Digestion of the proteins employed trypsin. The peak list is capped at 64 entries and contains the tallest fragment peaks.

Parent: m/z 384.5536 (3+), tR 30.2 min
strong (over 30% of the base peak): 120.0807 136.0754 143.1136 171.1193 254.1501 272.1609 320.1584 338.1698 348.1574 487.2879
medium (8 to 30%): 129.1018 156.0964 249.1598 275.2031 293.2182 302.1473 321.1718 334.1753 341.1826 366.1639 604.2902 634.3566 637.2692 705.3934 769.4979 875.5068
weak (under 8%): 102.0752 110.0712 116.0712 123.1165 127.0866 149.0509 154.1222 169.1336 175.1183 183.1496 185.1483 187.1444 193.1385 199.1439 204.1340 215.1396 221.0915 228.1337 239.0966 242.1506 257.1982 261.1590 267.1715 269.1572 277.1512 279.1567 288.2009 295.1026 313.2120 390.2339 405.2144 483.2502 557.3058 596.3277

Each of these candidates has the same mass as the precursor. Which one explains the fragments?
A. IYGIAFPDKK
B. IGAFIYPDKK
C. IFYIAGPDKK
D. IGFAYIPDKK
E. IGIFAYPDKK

Option A: IYGIAFPDKK. Matched b and y fragment ions: 8 for A, 4 for B, 4 for C, 3 for D and 3 for E.

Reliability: 99%
Explained peaks:
275.2031 y2
390.2339 y3
487.2879 y4
634.3566 y5
705.3934 y6
875.5068 y8
277.1512 b2
334.1753 b3
129.1018 y1-H2O
257.1982 y2-H2O
249.1598 a2
242.1506 GIA internal
341.1826 PDK internal
405.2144 YGIA internal
120.0807 immonium F
136.0754 immonium Y